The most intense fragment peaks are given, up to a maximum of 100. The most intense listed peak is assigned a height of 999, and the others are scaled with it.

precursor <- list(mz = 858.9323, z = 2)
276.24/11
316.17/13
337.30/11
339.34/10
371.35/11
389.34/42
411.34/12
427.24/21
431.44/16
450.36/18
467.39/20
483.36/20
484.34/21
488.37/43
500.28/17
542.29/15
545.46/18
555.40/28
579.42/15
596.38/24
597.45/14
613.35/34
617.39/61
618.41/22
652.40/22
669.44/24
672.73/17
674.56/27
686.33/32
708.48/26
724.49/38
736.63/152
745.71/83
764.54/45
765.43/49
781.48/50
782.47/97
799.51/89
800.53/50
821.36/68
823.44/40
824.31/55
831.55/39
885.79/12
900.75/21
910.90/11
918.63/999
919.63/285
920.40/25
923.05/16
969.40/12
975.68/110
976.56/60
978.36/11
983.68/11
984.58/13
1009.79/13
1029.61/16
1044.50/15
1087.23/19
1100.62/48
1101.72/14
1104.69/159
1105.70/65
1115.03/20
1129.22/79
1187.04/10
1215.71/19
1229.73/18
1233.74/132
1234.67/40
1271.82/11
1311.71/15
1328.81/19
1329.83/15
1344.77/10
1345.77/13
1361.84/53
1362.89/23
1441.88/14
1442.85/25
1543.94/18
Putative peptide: INQQEE(cam)PGFEVITR
Chance of being right: 0.90
Precursor mass error: +1.3 ppm
Intensity explained: 64%
Cleavages seen: 9 of 13
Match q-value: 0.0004
Neutral mass: 1715.850 Da
Ion assignments:
- y8, 918.63
- y8 isotope, 919.63
- y9, 1104.69
- y12-H2O 2+, 736.63
- y10, 1233.74
- b6-NH3, 782.47
- b6, 799.51
- y12 2+, 745.71
- y9 isotope, 1105.70
- y11, 1361.84
- b6-H2O, 781.48
- b6 isotope, 800.53
- b9, 1100.62
- y6, 764.54
- y4, 488.37
- y3, 389.34
- y10 isotope, 1234.67
- b5, 613.35
- b5-NH3, 596.38
- y11 isotope, 1362.89
- y8-H2O, 900.75
- b4, 484.34
- b9 isotope, 1101.72

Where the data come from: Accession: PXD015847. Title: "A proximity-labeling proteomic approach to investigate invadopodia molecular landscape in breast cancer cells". The sample originates from Homo sapiens. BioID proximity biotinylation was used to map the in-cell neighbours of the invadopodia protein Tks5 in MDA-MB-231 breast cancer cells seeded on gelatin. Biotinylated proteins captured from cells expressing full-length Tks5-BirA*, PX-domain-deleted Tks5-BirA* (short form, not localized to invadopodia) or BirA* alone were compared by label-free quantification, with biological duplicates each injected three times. Sample conditions: strain: MDA-MB-231; material: cells; extract: avidin pulldown of biotinylated proteins. The protein sample was treated with trypsin for digestion. Spectra from LTQ Orbitrap Velos. Low-resolution MS/MS; allow 0.5 m/z on fragment masses.